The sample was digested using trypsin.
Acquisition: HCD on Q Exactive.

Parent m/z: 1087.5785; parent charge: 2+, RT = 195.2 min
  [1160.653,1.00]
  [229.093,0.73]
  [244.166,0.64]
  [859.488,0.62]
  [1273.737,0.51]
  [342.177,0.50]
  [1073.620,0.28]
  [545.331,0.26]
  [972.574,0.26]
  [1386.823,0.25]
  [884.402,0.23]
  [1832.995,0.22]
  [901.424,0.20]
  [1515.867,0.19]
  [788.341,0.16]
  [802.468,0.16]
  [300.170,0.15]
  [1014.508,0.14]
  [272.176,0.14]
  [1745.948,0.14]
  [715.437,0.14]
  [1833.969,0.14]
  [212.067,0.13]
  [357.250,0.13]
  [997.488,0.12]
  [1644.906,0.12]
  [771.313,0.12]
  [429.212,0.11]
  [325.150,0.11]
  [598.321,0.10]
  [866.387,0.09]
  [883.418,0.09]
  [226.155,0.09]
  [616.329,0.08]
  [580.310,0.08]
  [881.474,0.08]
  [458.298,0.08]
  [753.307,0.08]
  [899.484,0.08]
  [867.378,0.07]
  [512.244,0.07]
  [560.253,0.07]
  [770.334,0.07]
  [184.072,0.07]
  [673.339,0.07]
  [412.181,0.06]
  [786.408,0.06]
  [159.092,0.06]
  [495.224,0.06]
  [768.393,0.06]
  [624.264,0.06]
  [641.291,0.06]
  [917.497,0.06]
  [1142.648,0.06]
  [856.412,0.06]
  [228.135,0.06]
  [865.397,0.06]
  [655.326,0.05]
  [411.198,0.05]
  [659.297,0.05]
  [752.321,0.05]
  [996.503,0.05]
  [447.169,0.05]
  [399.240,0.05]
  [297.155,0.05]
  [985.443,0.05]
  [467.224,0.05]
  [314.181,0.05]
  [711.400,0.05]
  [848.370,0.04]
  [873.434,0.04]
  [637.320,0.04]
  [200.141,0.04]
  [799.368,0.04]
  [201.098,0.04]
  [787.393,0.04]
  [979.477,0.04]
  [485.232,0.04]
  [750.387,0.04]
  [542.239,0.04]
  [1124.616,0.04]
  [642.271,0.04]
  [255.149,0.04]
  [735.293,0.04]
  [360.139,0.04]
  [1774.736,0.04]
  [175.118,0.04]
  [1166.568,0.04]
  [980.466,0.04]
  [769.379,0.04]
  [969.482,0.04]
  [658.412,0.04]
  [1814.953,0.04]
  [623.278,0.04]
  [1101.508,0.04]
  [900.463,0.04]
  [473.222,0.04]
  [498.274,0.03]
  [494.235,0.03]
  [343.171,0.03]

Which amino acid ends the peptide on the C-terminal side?
K, lysine.

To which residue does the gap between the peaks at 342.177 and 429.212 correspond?
The separation is 87.035, consistent with serine (S) at residue mass 87.032.

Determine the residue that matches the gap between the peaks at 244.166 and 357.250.
The distance between the peaks is 113.084, which fits the residue mass of leucine or isoleucine (L/I), 113.084.

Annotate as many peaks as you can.
  244.166 y2
  357.250 y3
  458.298 y4
  545.331 y5
  658.412 y6
  715.437 y7
  802.468 y8
  859.488 y9
  972.574 y10
  1073.620 y11
  1160.653 y12
  1273.737 y13
  1386.823 y14
  1515.867 y15
  1644.906 y16
  1745.948 y17
  1832.995 y18
  229.093 b2
  342.177 b3
  429.212 b4
  659.297 b6
  788.341 b7
  901.424 b8
  1014.508 b9
  226.155 y2-H2O
  1142.648 y12-H2O
  212.067 b2-NH3
  325.150 b3-NH3
  411.198 b4-H2O
  412.181 b4-NH3
  512.244 b5-H2O
  641.291 b6-H2O
  642.271 b6-NH3
  770.334 b7-H2O
  771.313 b7-NH3
  883.418 b8-H2O
  884.402 b8-NH3
  996.503 b9-H2O
  997.488 b9-NH3
  201.098 a2
  314.181 a3
  873.434 a8
  200.141 internal NL-CO
  228.135 internal NL
  360.139 internal TEE
  447.169 internal STEE
  473.222 internal TEEL

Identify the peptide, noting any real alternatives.
NNLSTEELISTLGSGISTLPK
Match probability: 0.99

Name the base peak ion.
The ion y12 accounts for m/z 1160.653: the last 12 residues (STLGSGISTLPK), charge 1+.

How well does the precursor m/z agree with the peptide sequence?
m/z calculated: 1087.5812. Resulting error: -2.5 ppm.